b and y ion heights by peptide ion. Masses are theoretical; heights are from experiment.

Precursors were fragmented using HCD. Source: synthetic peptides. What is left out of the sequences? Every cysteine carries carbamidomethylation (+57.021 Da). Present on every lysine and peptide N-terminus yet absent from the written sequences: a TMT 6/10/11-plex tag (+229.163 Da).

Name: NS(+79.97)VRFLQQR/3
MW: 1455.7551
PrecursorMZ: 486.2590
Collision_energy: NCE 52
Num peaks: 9
175.119 100 y1
303.178 23 y2
344.213 84 b1
383.694 4 b4++
424.248 2 y6++
431.236 54 y3
473.783 6 y7++
544.320 26 y4
691.389 28 y5

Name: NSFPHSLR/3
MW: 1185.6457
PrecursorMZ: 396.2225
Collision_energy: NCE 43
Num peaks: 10
175.119 84 y1
256.651 10 y4++
288.203 12 y2
305.177 2 y5++
344.213 6 b1
375.235 49 y3
431.245 100 b2
512.294 31 y4
578.314 5 b3
609.347 17 y5

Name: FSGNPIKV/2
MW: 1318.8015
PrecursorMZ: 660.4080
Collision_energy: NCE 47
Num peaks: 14
118.086 1 y1
377.239 39 b1
464.271 25 b2
472.292 2 y7++
475.344 46 y2
521.292 27 b3
588.428 7 y3
635.335 100 b4
685.481 38 y4
732.388 21 b5
799.524 3 y5
845.472 8 b6
856.545 3 y6
943.577 3 y7

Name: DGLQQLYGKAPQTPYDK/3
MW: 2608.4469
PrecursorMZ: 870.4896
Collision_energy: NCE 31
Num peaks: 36
345.197 22 b1
376.213 3 y4++
376.276 68 y1
402.219 5 b2
426.737 2 y5++
491.303 8 y2
515.303 13 b3
539.293 9 y7++
574.811 2 y8++
643.361 14 b4
654.366 3 y3
731.427 56 b9++
751.419 57 y4
753.440 17 y9++
766.945 100 b10++
771.420 16 b5
781.951 19 y10++
815.472 3 b11++
852.466 18 y5
863.482 16 y11++
879.501 20 b12++
884.504 15 b6
920.024 8 y12++
930.025 30 b13++
980.525 3 y6
984.054 7 y13++
1047.567 11 b7
1048.083 6 y14++
1060.083 2 b15++
1077.578 53 y7
1104.589 6 b8
1117.597 27 b16++
1133.136 12 y16++
1148.615 14 y8
1461.847 4 b9
1532.884 7 b10

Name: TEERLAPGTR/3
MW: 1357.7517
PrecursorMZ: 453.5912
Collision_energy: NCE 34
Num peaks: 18
175.119 29 y1
215.624 12 y4++
251.143 3 y5++
331.218 6 b1
333.188 4 y3
373.206 28 b4++
385.735 26 y7++
429.748 2 b5++
430.241 41 y4
450.257 100 y8++
460.260 49 b2
465.266 19 b6++
501.278 20 y5
514.778 4 y9++
542.303 18 b8++
589.303 12 b3
592.827 24 b9++
614.362 18 y6

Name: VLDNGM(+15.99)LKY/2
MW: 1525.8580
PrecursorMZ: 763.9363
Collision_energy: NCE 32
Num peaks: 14
329.239 69 b1
442.323 29 b2
539.339 29 y2
557.350 100 b3
652.423 23 y3
671.393 17 b4
673.399 26 b8++
728.414 17 b5
856.480 6 y5
875.449 6 b6
970.523 20 y6
988.534 6 b7
1085.550 11 y7
1198.634 17 y8

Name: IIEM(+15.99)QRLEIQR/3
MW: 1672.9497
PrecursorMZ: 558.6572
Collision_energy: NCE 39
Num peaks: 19
175.119 100 y1
303.178 17 y2
329.698 2 y5++
343.254 52 b1
407.748 7 y6++
416.262 48 y3
456.338 58 b2
471.778 24 y7++
508.792 10 b6++
545.304 57 y4
565.334 3 b7++
585.381 83 b3
629.855 39 b8++
658.388 55 y5
666.359 5 y10++
686.397 11 b9++
732.416 5 b4
750.426 7 b10++
814.489 2 y6

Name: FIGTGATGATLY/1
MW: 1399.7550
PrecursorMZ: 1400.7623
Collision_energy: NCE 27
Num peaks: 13
377.239 17 b1
490.323 29 b2
547.344 12 b3
648.392 22 b4
705.413 13 b5
776.450 44 b6
877.498 46 b7
911.447 9 y10
934.520 26 b8
1005.557 71 b9
1024.531 13 y11
1106.604 75 b10
1219.688 100 b11